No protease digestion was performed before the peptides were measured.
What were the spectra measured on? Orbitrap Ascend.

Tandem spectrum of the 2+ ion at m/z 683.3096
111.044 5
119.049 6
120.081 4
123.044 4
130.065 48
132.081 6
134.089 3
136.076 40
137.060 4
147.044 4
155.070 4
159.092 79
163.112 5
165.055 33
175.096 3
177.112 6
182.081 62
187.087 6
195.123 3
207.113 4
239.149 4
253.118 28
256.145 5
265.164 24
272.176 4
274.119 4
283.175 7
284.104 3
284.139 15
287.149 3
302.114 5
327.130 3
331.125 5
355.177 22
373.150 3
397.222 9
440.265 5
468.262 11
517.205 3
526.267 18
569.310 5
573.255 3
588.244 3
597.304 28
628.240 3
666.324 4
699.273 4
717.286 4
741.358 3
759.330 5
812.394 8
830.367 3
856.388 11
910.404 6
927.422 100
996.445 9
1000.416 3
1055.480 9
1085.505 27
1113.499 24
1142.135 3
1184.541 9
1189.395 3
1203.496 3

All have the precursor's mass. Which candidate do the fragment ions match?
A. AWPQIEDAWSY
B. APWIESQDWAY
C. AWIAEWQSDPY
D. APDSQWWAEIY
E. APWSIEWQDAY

Choice B (APWIESQDWAY). b and y ions matched in the spectrum: 3 for A, 9 for B, 2 for C, 2 for D and 5 for E.

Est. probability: 99%
Fragment assignments: 136.076 = Imm-Y, 159.092 = Imm-W, 182.081 = y1, 253.118 = y2, 256.145 = int. PW-CO, 274.119 = int. DW-CO, 284.139 = int. PW, 302.114 = int. DW, 331.125 = int. SQD, 355.177 = b3, 373.150 = int. DWA, 397.222 = int. PWI, 440.265 = a4, 468.262 = b4, 517.205 = int. SQDW, 526.267 = int. PWIE, 569.310 = a5, 597.304 = b5, 666.324 = b6-H2O, 741.358 = int. PWIESQ, 812.394 = b7, 927.422 = b8, 1085.505 = a9, 1113.499 = b9, 1184.541 = b10